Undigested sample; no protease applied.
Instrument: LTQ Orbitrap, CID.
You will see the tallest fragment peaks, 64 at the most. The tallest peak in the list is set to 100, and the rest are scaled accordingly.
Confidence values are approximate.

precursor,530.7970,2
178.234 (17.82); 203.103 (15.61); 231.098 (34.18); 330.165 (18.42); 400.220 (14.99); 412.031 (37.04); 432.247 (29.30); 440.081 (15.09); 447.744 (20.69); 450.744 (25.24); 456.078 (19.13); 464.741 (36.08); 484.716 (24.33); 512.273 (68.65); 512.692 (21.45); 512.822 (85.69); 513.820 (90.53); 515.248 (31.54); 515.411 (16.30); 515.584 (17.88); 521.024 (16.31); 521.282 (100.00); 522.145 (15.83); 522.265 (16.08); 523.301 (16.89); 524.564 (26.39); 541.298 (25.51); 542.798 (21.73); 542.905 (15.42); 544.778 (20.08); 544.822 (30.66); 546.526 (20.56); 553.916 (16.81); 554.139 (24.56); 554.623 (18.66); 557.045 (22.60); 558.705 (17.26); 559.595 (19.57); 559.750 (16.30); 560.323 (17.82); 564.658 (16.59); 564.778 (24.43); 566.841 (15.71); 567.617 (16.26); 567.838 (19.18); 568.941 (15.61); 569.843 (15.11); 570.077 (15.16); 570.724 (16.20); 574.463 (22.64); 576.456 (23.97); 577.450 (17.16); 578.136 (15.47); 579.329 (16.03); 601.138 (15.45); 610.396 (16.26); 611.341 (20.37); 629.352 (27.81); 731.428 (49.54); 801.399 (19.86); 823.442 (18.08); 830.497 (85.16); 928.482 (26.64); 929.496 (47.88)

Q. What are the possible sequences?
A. TEVTVVGDKL (almost certain, 98%)

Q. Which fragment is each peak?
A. 203.103 = a2; 231.098 = b2; 330.165 = b3; 400.220 = int(VGDK); 432.247 = y4; 512.273 = b5-18; 611.341 = b6-18; 629.352 = b6; 731.428 = y7; 801.399 = b8; 830.497 = y8; 929.496 = b9

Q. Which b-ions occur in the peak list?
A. b2, b3, b6, b8 and b9.

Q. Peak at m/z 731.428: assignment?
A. The peak at m/z 731.428 is assigned to y7, which represents the last 7 residues (TVVGDKL), charge 1+.

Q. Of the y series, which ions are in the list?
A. y4, y7 and y8.